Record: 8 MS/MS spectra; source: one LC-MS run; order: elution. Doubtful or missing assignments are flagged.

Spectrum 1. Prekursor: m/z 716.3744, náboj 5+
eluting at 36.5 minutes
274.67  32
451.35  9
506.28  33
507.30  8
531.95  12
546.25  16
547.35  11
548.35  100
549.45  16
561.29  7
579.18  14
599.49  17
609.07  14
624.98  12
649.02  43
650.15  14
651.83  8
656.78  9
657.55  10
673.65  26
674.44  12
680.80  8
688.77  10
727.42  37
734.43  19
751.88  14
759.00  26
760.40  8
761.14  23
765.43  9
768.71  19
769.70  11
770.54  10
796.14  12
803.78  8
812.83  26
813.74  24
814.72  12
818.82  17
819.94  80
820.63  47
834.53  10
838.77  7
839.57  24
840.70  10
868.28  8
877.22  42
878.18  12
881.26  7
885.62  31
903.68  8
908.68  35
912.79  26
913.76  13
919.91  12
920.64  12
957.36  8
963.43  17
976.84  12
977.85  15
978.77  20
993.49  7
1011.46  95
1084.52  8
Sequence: (itraq8)-SNPSENEEK(itraq8)EAQSQLVK(itraq8)ADEM(ox)QR selected as M+2 (55%); or (itraq8)-SN(deam)PSENEEK(itraq8)EAQSQLVK(itraq8)ADEM(ox)QR selected as M+1 (30%); or (itraq8)-SNPSENEEK(itraq8)EAQ(deam)SQLVK(itraq8)ADEM(ox)QR selected as M+1 (5%)
A deamidated peptide is hard to tell from a heavier isotope of the unmodified one.
Assignments for the leading candidate: 649.02 -> y8++, 877.22 -> y12++ or b10++, 506.28 -> b2, 812.83 -> y11++ or b9++, 912.79 -> y13++ or b11++, 599.49 -> y7++, 579.18 -> y4, 976.84 -> b12++ or y14++, 765.43 -> y6, 651.83 -> y14+++, 507.30 -> b2 iso1, 1084.52 -> b14++, 838.77 -> y16+++, 561.29 -> y4-H2O

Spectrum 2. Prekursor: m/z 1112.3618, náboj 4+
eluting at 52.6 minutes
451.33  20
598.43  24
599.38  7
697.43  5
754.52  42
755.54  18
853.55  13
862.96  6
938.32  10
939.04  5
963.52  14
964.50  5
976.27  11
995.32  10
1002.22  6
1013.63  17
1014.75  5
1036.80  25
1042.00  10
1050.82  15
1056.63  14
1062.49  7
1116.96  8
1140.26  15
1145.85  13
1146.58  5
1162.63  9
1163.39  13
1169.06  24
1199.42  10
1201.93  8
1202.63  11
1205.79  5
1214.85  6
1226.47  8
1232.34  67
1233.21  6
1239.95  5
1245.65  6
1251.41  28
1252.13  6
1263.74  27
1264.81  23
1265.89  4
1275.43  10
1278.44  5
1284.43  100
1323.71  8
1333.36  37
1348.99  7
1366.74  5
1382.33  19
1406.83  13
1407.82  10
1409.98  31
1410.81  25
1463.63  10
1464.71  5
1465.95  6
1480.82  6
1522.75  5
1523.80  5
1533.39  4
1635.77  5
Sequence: EELNVVK(itraq8)LYAHK(itraq8)GDAVTVYTSGGNPILFELEK(itraq8) (20%); or (itraq8)-EM(ox)NELALSVVC(cam)VFLSAVPLC(cam)LILASYASIGHAVFK(itraq8) (20%)
The fragments do not clearly separate these candidates.
Assignments for the leading candidate: 1036.80 -> y16++, 598.43 -> y7++, 451.33 -> y1, 1406.83 -> y9, 976.27 -> b21+++, 1407.82 -> y9 iso1, 995.32 -> y22+++ or b22+++

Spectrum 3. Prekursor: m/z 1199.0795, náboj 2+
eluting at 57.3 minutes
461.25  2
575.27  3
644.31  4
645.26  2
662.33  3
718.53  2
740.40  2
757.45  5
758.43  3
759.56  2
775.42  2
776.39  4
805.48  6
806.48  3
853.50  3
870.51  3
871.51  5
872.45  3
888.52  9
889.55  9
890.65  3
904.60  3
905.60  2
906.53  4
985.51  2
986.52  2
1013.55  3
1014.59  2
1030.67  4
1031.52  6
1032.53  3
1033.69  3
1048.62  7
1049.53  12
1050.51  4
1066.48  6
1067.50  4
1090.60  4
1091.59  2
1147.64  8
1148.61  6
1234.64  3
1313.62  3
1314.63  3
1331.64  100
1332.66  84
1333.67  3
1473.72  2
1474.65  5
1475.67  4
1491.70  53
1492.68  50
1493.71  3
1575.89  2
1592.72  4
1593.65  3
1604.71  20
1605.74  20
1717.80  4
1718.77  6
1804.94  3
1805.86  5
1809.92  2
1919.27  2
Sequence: unidentified

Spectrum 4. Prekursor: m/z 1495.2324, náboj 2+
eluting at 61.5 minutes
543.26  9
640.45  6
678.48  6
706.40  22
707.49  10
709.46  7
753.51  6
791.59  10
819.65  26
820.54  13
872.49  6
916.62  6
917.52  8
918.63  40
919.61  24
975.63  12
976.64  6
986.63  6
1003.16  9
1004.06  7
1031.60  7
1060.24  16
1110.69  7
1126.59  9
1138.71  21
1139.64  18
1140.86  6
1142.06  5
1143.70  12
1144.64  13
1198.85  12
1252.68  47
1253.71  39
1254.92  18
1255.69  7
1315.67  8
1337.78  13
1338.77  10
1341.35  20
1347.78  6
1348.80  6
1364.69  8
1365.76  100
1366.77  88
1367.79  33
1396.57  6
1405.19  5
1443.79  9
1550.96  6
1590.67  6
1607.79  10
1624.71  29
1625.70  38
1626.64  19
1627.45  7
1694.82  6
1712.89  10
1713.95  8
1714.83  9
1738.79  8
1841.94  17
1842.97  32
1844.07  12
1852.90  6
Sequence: (itraq8)-THYIVGYNLPSYEYLYNLGDQY (99%)
Bonds covered: 13 of 21 | Order not shown by the fragments: T1-H2, P10-Y12, N17-Y22
Assignments: 1365.76 -> b9, 1366.77 -> b9 iso1, 1252.68 -> b8, 918.63 -> b5, 1253.71 -> b8 iso1, 1624.71 -> y13, 819.65 -> b4, 919.61 -> b5 iso1, 706.40 -> b3, 1138.71 -> b7, 1139.64 -> b7 iso1, 1841.94 -> b13, 820.54 -> b4 iso1, 1337.78 -> a9, 975.63 -> b6, 791.59 -> a4, 1607.79 -> y13-NH3, 1712.89 -> b12, 707.49 -> b3 iso1, 543.26 -> b2, 1003.16 -> b14++, 1713.95 -> b12 iso1, 709.46 -> y6, 1110.69 -> a7, 1348.80 -> b9-NH3, 976.64 -> b6 iso1, 1347.78 -> b9-H2O, 872.49 -> y7, 1694.82 -> b12-H2O, 678.48 -> a3

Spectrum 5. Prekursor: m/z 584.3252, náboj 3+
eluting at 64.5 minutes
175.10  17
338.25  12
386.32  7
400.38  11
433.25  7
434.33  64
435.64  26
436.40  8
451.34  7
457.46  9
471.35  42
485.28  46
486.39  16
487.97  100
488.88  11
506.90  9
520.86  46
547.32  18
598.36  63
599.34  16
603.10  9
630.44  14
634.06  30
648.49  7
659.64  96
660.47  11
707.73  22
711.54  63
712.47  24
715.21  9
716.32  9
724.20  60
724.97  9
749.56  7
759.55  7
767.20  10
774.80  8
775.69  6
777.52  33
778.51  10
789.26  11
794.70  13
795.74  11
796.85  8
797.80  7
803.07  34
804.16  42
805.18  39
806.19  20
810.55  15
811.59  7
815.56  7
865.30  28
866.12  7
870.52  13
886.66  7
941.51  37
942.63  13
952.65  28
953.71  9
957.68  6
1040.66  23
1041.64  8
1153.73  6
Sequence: (itraq8)-EITEAAVLLFYR + a sodium ion in place of a proton (+21.982 Da) (site open) (90%)
Assignments: 659.64 -> y11++, 434.33 -> b1, 598.36 -> y4, 711.54 -> y5, 520.86 -> b7++, 485.28 -> y3, 471.35 -> b6++, 941.51 -> b6, 634.06 -> b9++, 952.65 -> y8, 712.47 -> y5 iso1, 1040.66 -> b7, 707.73 -> b10++, 547.32 -> b2, 175.10 -> y1, 599.34 -> y4 iso1, 486.39 -> y3 iso1, 810.55 -> y6, 630.44 -> b3-H2O, 942.63 -> b6 iso1, 870.52 -> b5, 338.25 -> y2, 789.26 -> b11++, 603.10 -> y10++, 953.71 -> y8 iso1, 1041.64 -> b7 iso1, 648.49 -> b3, 811.59 -> y6 iso1, 1153.73 -> b8

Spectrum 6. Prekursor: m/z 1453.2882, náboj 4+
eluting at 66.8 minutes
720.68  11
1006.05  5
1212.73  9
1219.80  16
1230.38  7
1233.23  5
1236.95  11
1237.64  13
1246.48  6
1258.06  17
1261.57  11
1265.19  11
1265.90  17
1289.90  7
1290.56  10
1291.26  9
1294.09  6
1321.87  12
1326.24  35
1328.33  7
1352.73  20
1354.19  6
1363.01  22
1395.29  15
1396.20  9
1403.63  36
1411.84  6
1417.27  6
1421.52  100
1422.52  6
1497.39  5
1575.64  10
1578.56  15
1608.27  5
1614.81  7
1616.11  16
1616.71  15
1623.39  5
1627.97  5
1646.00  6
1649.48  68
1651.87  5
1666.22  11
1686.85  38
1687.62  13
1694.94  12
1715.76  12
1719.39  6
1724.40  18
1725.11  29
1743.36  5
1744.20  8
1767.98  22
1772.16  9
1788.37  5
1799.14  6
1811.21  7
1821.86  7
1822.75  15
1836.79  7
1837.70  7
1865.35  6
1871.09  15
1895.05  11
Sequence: (itraq8)-M(ox)TAYGAFLHK(itraq8)GSFC(cam)RNYFNILDLLVVSVSLISFGIQSSAINVVK(itraq8) selected as M+2 (15%); or (itraq8)-EQIPWTLIDFYDNQPC(cam)INLIESK(itraq8)LGILDLLDEEC(cam)K(itraq8)MPK(itraq8) selected as M+2 (10%)
The fragments do not clearly separate these candidates.
Assignments for the leading candidate: 1403.63 -> y24++, 1363.01 -> y10, 1871.09 -> b12-H2O, 1616.71 -> b22++

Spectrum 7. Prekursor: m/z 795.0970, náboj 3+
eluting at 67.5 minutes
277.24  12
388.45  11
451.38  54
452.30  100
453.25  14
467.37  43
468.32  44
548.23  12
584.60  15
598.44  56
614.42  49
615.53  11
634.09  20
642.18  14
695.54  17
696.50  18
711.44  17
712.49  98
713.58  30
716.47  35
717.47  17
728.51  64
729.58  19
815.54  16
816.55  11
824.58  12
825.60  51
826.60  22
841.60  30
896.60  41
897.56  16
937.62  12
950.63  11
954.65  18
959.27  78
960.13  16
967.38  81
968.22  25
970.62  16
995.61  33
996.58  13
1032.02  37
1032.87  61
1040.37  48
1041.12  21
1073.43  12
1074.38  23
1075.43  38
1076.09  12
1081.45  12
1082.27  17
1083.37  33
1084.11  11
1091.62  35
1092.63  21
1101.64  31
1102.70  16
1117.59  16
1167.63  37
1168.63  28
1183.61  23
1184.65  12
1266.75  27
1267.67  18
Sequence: (itraq8)-M(diox)PFSLVGDVFELNFK(itraq8) (85%)
Bonds covered: 8 of 14 | Order not shown by the fragments: P2-D8
Assignments: 712.49 -> y3, 967.38 -> b14++, 598.44 -> y2, 451.38 -> y1, 825.60 -> y4, 468.32 -> b1, 1101.64 -> y6, 713.58 -> y3 iso1, 1183.61 -> b8, 826.60 -> y4 iso1, 954.65 -> y5, 1102.70 -> y6 iso1, 642.18 -> b9++, 1184.65 -> b8 iso1, 937.62 -> y5-NH3

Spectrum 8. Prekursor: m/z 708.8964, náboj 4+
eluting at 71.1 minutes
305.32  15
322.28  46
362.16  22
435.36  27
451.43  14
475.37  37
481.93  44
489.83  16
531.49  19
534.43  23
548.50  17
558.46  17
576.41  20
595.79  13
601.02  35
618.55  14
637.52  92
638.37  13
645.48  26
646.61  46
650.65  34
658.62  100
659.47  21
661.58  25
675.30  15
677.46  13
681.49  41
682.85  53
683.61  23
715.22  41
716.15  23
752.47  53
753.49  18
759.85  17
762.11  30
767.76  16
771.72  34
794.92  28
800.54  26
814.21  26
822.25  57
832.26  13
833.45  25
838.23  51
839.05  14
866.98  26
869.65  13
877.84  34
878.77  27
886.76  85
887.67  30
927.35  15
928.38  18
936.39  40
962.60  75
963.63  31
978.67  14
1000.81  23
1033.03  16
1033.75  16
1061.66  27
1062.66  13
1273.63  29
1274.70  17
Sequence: (itraq8)-GLTEQEVETILDK(itraq8)AM(diox)VLFR (90%)
Bonds covered: 15 of 18 | Order not shown by the fragments: E4-Q5, A14-M15, F18-R19
Assignments: 658.62 -> y8++, 637.52 -> b9-H2O++, 886.76 -> y12++, 962.60 -> b6, 822.25 -> y11++, 322.28 -> y2, 646.61 -> b9++, 715.22 -> y9++, 936.39 -> y13++, 475.37 -> b2, 601.02 -> y7++, 771.72 -> y10++, 963.63 -> b6 iso1, 435.36 -> y3, 1061.66 -> b7, 833.45 -> b5, 1000.81 -> y14++, 534.43 -> y4, 362.16 -> b1, 576.41 -> b3, 558.46 -> b3-H2O, 548.50 -> a3 or y11+++, 759.85 -> b11++, 1033.03 -> b13++, 305.32 -> y2-NH3, 677.46 -> a4, 1062.66 -> b7 iso1

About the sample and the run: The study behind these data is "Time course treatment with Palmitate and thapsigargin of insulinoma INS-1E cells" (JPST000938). Biological source: Rattus rattus. Conditions of this sample: material: INS-1E insulinoma cells; strain: INS-1E. Proteins were cut into peptides with trypsin. Instrument used: LTQ Orbitrap Velos. Fragmentation used: CID. Fragment m/z values are accurate only to about 0.5.